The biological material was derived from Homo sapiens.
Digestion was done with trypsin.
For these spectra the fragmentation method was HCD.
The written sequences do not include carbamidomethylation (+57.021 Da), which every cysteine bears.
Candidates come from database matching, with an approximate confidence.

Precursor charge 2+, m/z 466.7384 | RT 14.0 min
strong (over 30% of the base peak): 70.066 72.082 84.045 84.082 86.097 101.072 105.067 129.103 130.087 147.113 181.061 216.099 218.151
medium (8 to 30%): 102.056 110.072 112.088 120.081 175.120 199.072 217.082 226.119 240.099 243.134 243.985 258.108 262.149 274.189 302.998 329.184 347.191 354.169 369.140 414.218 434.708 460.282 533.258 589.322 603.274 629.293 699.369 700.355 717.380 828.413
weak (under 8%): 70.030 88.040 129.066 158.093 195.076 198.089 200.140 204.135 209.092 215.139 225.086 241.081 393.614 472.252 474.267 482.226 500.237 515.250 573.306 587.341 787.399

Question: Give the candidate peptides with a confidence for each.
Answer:
1. SQQELEAK: 99%

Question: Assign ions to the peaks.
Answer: 84.045 [immonium E-18]; 84.082 [immonium K-17]; 86.097 [immonium L/I]; 101.072 [immonium Q]; 102.056 [immonium E]; 129.103 [y1-18]; 130.087 [y1-17]; 147.113 [y1]; 198.089 [b2-18]; 199.072 [b2-17]; 200.140 [y2-18]; 216.099 [b2]; 218.151 [y2]; 329.184 [y3-18]; 347.191 [y3]; 414.218 [y7-18^2+]; 460.282 [y4]; 500.237 [internal QELE]; 589.322 [y5]; 699.369 [y6-18]; 700.355 [y6-17]; 717.380 [y6]; 828.413 [y7-17]

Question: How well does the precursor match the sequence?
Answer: From the calculated m/z, 466.7378, an error of +1.3 ppm follows.